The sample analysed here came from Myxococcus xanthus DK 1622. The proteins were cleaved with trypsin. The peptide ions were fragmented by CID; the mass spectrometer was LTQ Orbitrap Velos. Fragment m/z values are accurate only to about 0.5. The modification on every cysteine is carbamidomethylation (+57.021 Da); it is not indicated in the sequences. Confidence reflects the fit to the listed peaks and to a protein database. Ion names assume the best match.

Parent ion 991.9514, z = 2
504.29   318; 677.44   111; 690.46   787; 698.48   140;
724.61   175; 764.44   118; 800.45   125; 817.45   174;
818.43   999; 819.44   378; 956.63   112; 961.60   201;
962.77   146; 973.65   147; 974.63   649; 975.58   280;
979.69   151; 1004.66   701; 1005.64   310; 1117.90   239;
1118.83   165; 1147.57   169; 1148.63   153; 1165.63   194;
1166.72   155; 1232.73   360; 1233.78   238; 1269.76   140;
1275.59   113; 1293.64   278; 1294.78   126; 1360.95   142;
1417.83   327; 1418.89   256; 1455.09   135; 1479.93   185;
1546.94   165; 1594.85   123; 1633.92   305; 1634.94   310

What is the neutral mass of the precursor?
1981.888 Da, found by subtracting 1.00728 from the m/z and multiplying the difference by 2.

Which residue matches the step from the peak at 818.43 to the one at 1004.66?
The distance between the peaks is 186.23, which fits the residue mass of tryptophan (W), 186.08.

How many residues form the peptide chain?
The peptide has 15 residues.

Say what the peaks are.
  504.29 y4
  690.46 y5
  800.45 y6-H2O
  817.45 y13++
  818.43 y6
  819.44 y6 isotope
  961.60 b8-H2O
  962.77 b8-H2O isotope
  979.69 b8
  1004.66 y7
  1005.64 y7 isotope
  1117.90 y8
  1118.83 y8 isotope
  1147.57 b9-H2O
  1165.63 b9
  1166.72 b9 isotope
  1232.73 y9
  1233.78 y9 isotope
  1275.59 b10-H2O
  1293.64 b10
  1294.78 b10 isotope
  1360.95 y10
  1417.83 y11
  1418.89 y11 isotope
  1546.94 y12
  1594.85 b12
  1633.92 y13
  1634.94 y13 isotope

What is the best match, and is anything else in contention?
YWSEGQDLWQWDTLR (confident)

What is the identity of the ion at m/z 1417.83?
Peak at m/z 1417.83, assigned y11: the last 11 residues (GQDLWQWDTLR), charge 1+.

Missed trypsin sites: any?
The peptide contains none.

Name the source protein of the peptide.
Thioredoxin domain protein (MXAN_6602, Q1CY02), residues 128 to 142.

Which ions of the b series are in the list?
b8, b9, b10 and b12.